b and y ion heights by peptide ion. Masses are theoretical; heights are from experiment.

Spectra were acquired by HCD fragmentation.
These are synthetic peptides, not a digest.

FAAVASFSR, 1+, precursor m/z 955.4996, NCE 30
175.1190,96.0[y1] 219.1128,26.0[b2] 262.1510,22.0[y2] 290.1499,100.0[b3] 389.2183,54.0[b4]
409.2194,25.0[y3] 460.2554,25.0[b5] 496.2514,27.0[y4] 547.2875,18.0[b6] 567.2885,18.0[y5]
666.3569,13.0[y6] 694.3559,15.0[b7] 737.3940,11.0[y7]

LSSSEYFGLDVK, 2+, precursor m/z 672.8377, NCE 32
147.1128,40.0[y1] 201.1234,63.0[b2] 246.1812,59.0[y2] 288.1554,2.0[b3] 361.2082,37.0[y3]
375.1874,3.0[b4] 474.2922,12.0[y4] 531.3137,75.0[y5] 678.3821,88.0[y6] 841.4454,100.0[y7]
871.3832,4.0[b8] 970.4880,46.0[y8] 1057.5200,49.0[y9] 1144.5521,87.0[y10] 1231.5841,61.0[y11]

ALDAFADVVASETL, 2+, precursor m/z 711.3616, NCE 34
132.1019,33.0[y1] 185.1284,41.0[b2] 233.1496,100.0[y2] 300.1554,64.0[b3] 371.1925,30.0[b4]
518.2609,17.0[b5] 589.2980,13.0[b6] 704.3250,29.0[b7] 803.3934,31.0[b8] 902.4618,10.0[b9]

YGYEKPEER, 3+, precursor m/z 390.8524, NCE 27
175.1190,12.0[y1] 221.0921,23.0[b2] 265.6321,8.0[y4++] 304.1616,8.0[y2] 329.6796,17.0[y5++]
394.2009,9.0[y6++] 433.2041,4.0[y3] 475.7325,20.0[y7++] 504.2433,95.0[y8++] 530.2569,100.0[y4]
658.3519,19.0[y5] 787.3945,12.0[y6]

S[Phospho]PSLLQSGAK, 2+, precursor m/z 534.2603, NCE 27
147.1128,33.0[y1] 218.1499,6.0[y2] 265.0584,25.0[b2] 275.1714,6.0[y3] 302.1767,3.0[y6++]
352.0904,8.0[b3] 362.2034,20.0[y4] 402.2347,7.0[y8++] 450.7611,29.0[y9++] 465.1745,4.0[b4]
490.2620,41.0[y5] 603.3461,100.0[y6] 716.4301,80.0[y7] 803.4622,36.0[y8]

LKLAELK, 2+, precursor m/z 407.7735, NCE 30
147.1128,15.0[y1] 242.1863,16.0[b2] 260.1969,32.0[y2] 351.2314,22.0[y6++] 355.2704,5.0[b3]
389.2395,7.0[y3] 460.2766,21.0[y4] 555.3501,7.0[b5] 573.3607,100.0[y5] 668.4341,1.0[b6]
701.4556,29.0[y6]

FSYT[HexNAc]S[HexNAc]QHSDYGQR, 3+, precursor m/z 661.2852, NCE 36
175.1190,20.0[y1] 235.1077,20.0[b2] 303.1775,2.0[y2] 360.1990,13.0[y3] 398.1711,2.0[b3]
431.6937,17.0[y7++] 523.2623,100.0[y4] 638.2892,20.0[y5] 725.3213,66.0[y6] 862.3802,83.0[y7]
990.4388,23.0[y8]

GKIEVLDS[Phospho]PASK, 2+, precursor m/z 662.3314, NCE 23
147.1128,9.0[y1] 186.1237,55.0[b2] 234.1448,14.0[y2] 299.2078,23.0[b3] 402.2347,41.0[y4]
428.2504,21.0[b4] 527.3188,41.0[b5] 569.2331,37.0[y5] 569.7732,7.0[y10++] 633.8207,100.0[y11++]
640.4028,28.0[b6] 684.2600,31.0[y6] 755.4298,28.0[b7] 797.3441,52.0[y7] 896.4125,44.0[y8]
922.4282,15.0[b8] 1025.4551,34.0[y9] 1090.5181,12.0[b10] 1138.5392,46.0[y10] 1177.5500,8.0[b11]

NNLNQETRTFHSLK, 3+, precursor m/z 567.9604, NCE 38
147.1128,100.0[y1] 229.0931,80.0[b2] 260.1969,45.0[y2] 342.1772,20.0[b3] 347.2289,72.0[y3]
484.2878,21.0[y4] 495.2800,32.0[y8++] 536.2625,12.0[b9++] 559.8013,27.0[y9++] 623.8306,32.0[y10++]
631.3562,8.0[y5] 678.3262,11.0[b11++] 680.8521,95.0[y11++] 732.4039,14.0[y6] 737.3940,41.0[y12++]
794.4155,9.0[y13++] 970.4701,11.0[b8] 989.5527,14.0[y8] 1071.5178,8.0[b9] 1118.5953,16.0[y9]
1246.6538,7.0[y10]

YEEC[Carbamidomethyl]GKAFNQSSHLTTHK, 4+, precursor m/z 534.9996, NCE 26
147.1128,6.0[y1] 293.1132,24.0[b2] 368.7086,3.0[y6++] 422.1558,2.0[b3] 455.7407,3.0[y8++]
486.2671,4.0[y4] 513.5491,1.0[b13+++] 519.2707,6.0[y14+++] 519.7700,1.0[y9++] 572.6143,20.0[y15+++]
576.7914,5.0[y10++] 599.3511,4.0[y5] 615.6285,100.0[y16+++] 650.3256,5.0[y11++] 658.6426,67.0[y17+++]
664.2952,3.0[b17+++] 685.8442,11.0[y12++] 736.4100,3.0[y6] 778.4024,5.0[y14++] 823.4421,2.0[y7]
858.4177,4.0[y15++]

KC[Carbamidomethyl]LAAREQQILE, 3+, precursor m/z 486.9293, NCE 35
148.0604,59.0[y1] 261.1445,20.0[y2] 289.1329,5.0[b2] 350.6998,2.0[b6++] 402.2169,3.0[b3]
415.2211,3.0[b7++] 479.2504,24.0[b8++] 529.2855,14.0[y9++] 543.2797,100.0[b9++] 544.2912,14.0[b5]
585.8275,26.0[y10++] 599.8217,24.0[b10++] 656.3637,4.0[b11++] 1057.5636,2.0[y9] 1085.5520,8.0[b9]
1170.6477,2.0[y10] 1198.6361,2.0[b10]

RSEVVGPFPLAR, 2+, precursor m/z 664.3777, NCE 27
175.1190,100.0[y1] 244.1404,6.0[b2] 246.1561,5.0[y2] 363.2007,6.0[b7++] 373.1830,46.0[b3]
436.7349,15.0[b8++] 456.2929,7.0[y4] 472.2514,14.0[b4] 485.2613,24.0[b9++] 541.8033,5.0[b10++]
571.3198,27.0[b5] 577.3218,7.0[b11++] 586.3271,5.0[y11++] 628.3413,14.0[b6] 700.4141,15.0[y6]
757.4355,29.0[y7] 856.5040,14.0[y8] 872.4625,59.0[b8] 955.5724,30.0[y9] 1082.5994,17.0[b10]
1084.6150,10.0[y10] 1153.6365,48.0[b11] 1171.6470,36.0[y11]

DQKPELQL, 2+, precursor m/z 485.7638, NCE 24
132.1019,55.0[y1] 244.0928,70.0[b2] 260.1605,27.0[y2] 356.1872,24.0[b6++] 372.1878,10.0[b3]
373.2445,5.0[y3] 420.2165,100.0[b7++] 428.2504,3.0[y7++] 469.2405,5.0[b4] 598.2831,21.0[b5]
599.3399,23.0[y5] 711.3672,66.0[b6] 727.4349,49.0[y6] 839.4258,45.0[b7]